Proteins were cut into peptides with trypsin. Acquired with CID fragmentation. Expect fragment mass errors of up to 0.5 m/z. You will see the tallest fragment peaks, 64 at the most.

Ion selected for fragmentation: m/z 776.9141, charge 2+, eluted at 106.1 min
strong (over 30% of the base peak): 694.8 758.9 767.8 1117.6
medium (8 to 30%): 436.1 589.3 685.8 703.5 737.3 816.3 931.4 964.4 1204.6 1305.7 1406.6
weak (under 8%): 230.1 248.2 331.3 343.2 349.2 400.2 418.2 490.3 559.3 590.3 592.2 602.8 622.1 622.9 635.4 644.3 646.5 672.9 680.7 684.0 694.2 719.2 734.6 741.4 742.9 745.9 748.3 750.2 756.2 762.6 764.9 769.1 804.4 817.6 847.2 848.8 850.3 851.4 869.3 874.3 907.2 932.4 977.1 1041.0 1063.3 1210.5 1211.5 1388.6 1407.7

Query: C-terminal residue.
Glutamine, i.e. Q.

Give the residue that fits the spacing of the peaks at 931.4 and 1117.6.
The interval measures 186.2 and matches tryptophan (W), residue mass 186.1.

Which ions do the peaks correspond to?
y(2) = 248.2; y(3) = 349.2; y(4) = 436.1; y(5) = 622.1; y(6) = 737.3; y(9) = 964.4; y(10) = 1063.3; y(11) = 1210.5; b(1) = 343.2; b(2) = 490.3; b(3) = 589.3; b(4) = 646.5; b(5) = 703.5; b(6) = 816.3; b(7) = 931.4; b(8) = 1117.6; b(9) = 1204.6; b(10) = 1305.7; b(11) = 1406.6; precursor-18^2 = 767.8; b(3) iso1 = 590.3; b(7) iso1 = 932.4; y(11) iso1 = 1211.5; b(11) iso1 = 1407.7

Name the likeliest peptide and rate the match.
{"(tmt)-LFVGGLDWSTTQ": 0.99}

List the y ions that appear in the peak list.
y2, y3, y4, y5, y6, y9, y10 and y11.

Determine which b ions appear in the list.
b1, b2, b3, b4, b5, b6, b7, b8, b9, b10 and b11.

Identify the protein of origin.
DAZ-associated protein 1 (Dazap1, Q9JII5), residues 12 to 23.